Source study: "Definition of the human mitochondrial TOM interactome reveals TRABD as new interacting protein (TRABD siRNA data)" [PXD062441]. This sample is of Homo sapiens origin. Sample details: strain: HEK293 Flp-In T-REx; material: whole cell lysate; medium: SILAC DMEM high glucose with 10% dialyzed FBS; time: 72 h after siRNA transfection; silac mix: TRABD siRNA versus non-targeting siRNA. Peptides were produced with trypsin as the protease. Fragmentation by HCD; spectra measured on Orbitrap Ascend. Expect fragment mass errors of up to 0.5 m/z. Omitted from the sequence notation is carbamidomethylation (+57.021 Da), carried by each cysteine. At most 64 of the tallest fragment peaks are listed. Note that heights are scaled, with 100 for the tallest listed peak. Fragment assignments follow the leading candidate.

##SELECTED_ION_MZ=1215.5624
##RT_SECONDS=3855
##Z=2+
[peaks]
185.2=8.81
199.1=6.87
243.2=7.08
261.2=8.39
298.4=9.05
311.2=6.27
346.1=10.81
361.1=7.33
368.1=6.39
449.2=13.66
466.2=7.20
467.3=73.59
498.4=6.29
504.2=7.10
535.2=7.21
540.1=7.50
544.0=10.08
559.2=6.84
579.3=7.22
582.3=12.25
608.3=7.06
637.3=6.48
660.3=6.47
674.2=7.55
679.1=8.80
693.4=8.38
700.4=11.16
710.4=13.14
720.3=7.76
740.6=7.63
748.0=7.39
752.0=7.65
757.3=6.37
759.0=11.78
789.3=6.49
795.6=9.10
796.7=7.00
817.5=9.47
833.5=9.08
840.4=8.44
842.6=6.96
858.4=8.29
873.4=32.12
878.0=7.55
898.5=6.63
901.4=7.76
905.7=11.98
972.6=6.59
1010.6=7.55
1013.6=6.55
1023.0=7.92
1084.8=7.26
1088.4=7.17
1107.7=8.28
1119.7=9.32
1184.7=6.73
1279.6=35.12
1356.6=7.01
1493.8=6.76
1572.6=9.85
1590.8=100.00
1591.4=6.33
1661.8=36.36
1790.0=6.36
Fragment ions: y13 = 1590.8; y4 = 467.3; y14 = 1661.8; y10 = 1279.6; y7 = 873.4; y4-H2O = 449.2; y6 = 710.4; y5 = 582.3; y9 = 1119.7; y1 = 185.2; b7 = 840.4; b2 = 261.2; y6-NH3 = 693.4; a9 = 1010.6; b2-H2O = 243.2; y12 = 1493.8; y8 = 972.6; y15 = 1790.0
Top hit: FLYGCQAPTICFVYQDPQGR(+10)
Reliability: 0.99
Precursor error: -2.9 ppm
Share of listed intensity explained: 52%
Bonds covered: 13 of 19
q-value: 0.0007
Organism: Homo sapiens
Neutral mass: 2429.110 Da